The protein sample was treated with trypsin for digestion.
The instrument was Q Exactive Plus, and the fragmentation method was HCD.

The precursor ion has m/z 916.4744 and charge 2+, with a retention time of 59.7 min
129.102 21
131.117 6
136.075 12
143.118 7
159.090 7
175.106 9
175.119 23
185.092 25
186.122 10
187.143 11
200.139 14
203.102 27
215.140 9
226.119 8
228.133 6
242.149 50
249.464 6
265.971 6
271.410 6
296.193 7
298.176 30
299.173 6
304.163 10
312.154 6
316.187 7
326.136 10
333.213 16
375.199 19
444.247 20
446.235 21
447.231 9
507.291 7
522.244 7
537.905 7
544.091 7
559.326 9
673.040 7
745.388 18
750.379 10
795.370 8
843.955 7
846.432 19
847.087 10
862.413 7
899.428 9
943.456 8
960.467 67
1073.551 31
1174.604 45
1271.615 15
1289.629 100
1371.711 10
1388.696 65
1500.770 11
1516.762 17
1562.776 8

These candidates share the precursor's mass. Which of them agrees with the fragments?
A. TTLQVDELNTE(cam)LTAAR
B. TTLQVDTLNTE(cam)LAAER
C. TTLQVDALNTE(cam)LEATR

Final answer: B, TTLQVDTLNTE(cam)LAAER. Matched b and y ions: 8 for A, 16 for B and 8 for C.

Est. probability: 0.90
Fragment annotation:
175.119: y1
304.163: y2
375.199: y3
446.235: y4
559.326: y5
745.388: y6
846.432: y7
960.467: y8
1073.551: y9
1174.604: y10
1289.629: y11
1388.696: y12
1516.762: y13
203.102: b2
316.187: b3
444.247: b4
943.456: y8-NH3
1271.615: y11-H2O
750.379: y13-NH3(2+)
185.092: b2-H2O
298.176: b3-H2O
175.106: a2
187.143: int TL-CO
200.139: int QV-CO
215.140: int TL
228.133: int QV
242.149: int LQ